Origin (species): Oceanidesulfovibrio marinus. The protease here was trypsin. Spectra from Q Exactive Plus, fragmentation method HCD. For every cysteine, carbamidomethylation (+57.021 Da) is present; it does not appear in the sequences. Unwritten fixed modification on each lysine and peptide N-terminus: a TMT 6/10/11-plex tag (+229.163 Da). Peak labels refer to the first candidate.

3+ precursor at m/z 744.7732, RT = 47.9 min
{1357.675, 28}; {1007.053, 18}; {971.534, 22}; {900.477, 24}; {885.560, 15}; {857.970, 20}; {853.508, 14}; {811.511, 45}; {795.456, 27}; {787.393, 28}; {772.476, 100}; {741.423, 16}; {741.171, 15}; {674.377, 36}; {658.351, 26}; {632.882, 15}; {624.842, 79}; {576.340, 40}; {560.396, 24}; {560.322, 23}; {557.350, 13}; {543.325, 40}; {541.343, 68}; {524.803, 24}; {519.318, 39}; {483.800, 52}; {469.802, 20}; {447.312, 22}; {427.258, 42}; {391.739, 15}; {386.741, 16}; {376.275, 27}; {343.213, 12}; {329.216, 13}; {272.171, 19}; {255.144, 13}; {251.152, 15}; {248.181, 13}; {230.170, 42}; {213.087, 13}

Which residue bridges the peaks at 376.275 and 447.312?
Here the gap is 71.037, a match for alanine (A) with its residue mass of 71.037.

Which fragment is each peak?
376.275: y1, 447.312: y2, 560.396: y3, 772.476: y5, 386.741: y5++, 885.560: y6, 557.350: b3, 795.456: b5, 524.803: b8++, 560.322: b9++, 624.842: b10++, 674.377: b11++, 230.170: whole tag

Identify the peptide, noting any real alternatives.
VLDHTPGVAEVLPDIAK (prob. 0.99)
Probable second peptide in the scan: RDALPALANLKPTCVLEDATVPR, charge 4, m/z 745.43; its peaks: 272.171: y2, 543.325: y5, 658.351: y6, 787.393: y7, 853.508: b6, 900.477: y8, 1357.675: y12